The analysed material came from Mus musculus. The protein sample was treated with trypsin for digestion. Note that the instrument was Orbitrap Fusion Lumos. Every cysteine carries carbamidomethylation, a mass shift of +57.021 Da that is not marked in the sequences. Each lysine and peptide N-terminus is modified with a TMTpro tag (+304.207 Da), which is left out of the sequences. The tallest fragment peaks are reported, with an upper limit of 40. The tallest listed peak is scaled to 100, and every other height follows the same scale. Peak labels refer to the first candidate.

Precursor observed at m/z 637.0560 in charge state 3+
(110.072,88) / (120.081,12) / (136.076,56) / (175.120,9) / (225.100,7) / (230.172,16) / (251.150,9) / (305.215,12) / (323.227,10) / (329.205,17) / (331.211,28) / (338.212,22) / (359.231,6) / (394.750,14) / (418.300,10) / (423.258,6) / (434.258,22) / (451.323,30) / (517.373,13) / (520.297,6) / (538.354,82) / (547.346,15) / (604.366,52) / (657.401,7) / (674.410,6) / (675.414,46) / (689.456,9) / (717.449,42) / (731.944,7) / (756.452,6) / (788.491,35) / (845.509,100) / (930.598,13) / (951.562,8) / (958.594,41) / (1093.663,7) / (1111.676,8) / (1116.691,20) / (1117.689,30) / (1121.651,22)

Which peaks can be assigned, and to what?
845.509,b6
110.072,immonium H
538.354,y2
136.076,immonium Y
604.366,b3
675.414,y3
717.449,b4
958.594,b7
788.491,b5
451.323,y1
434.258,b1
338.212,y3²⁺
1121.651,b8
329.205,y3-H2O²⁺
547.346,b2
394.750,y4²⁺
930.598,a7
305.215,whole tag
689.456,a4
251.150,int(LH)
951.562,y5
1093.663,a8
225.100,int(HS)
657.401,y3-H2O

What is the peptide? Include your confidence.
1) ELGIAGLYLHSK, firm, 99%

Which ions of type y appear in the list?
y1, y2, y3, y4 and y5.

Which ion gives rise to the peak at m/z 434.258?
m/z 434.258 = b1; the first residue (E), charge 1+.